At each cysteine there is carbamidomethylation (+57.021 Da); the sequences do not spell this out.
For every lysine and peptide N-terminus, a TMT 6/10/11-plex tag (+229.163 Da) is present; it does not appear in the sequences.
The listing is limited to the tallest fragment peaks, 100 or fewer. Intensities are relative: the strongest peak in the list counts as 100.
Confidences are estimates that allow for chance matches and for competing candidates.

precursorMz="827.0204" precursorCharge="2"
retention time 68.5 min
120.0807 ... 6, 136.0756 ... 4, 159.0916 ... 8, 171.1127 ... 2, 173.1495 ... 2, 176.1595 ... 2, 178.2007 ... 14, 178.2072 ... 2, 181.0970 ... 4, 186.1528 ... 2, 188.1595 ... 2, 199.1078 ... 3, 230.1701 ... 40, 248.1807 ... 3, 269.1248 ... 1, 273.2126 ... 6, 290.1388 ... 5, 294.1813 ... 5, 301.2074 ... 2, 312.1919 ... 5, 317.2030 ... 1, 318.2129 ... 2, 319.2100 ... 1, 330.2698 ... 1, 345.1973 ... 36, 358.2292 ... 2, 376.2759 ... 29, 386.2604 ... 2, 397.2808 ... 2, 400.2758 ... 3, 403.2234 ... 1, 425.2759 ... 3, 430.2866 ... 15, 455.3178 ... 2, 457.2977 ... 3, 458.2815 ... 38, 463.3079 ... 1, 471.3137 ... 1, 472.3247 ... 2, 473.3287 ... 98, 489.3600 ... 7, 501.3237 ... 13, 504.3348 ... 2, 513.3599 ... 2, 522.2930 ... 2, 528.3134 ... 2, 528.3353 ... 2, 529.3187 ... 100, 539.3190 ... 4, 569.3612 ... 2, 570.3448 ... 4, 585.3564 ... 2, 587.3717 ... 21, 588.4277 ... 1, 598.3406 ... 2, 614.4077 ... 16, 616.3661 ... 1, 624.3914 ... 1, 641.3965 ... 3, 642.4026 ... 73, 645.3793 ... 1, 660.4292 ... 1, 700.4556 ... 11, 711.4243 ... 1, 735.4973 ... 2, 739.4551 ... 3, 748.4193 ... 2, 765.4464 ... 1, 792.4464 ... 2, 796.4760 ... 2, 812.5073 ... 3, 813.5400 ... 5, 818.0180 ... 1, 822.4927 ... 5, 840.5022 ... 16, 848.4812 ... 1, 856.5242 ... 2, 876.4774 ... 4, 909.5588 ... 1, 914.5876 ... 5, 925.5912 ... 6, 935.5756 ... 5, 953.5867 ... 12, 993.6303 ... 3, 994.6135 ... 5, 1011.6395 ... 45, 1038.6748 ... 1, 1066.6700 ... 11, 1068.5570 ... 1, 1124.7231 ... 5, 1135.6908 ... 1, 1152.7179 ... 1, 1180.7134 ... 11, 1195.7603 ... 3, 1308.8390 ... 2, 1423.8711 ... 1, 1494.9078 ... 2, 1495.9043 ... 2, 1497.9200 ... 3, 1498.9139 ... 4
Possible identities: {"DLALPTLLNPK": 0.99}
Modified residues: only the fixed ones
Formula: C71[13C]8H135N15[15N]2O20
Precursor mass error: -1.0 ppm
Bond coverage: 10 of 10
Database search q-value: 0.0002
Taxon: Mus musculus
Precursor neutral mass: 1652.026 Da
Fragment matches:
- int(PT-CO), 171.1127
- int(PT-H2O), 181.0970
- int(PT), 199.1078
- intact tag, 230.1701
- int(LPT-H2O), 294.1813
- int(LPT), 312.1919
- a1, 317.2030
- b1, 345.1973
- y1, 376.2759
- int(LPTL), 425.2759
- a2, 430.2866
- y2-H2O, 455.3178
- b2, 458.2815
- y2, 473.3287
- a3, 501.3237
- b3, 529.3187
- int(PTLLN), 539.3190
- y3-H2O, 569.3612
- y3-NH3, 570.3448
- y3, 587.3717
- a4, 614.4077
- b4-H2O, 624.3914
- b4, 642.4026
- y4, 700.4556
- b5, 739.4551
- a6, 812.5073
- y5, 813.5400
- prec-H2O++, 818.0180
- b6-H2O, 822.4927
- b6, 840.5022
- y6, 914.5876
- a7, 925.5912
- b7-H2O, 935.5756
- b7, 953.5867
- y7-H2O, 993.6303
- y7-NH3, 994.6135
- y7, 1011.6395
- a8, 1038.6748
- b8, 1066.6700
- y8, 1124.7231
- a9, 1152.7179
- b9, 1180.7134
- y9, 1195.7603
- y10, 1308.8390

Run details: The material is from Mus musculus. Digestion of the proteins employed trypsin. Note that the data were acquired on Orbitrap Fusion Lumos with HCD fragmentation.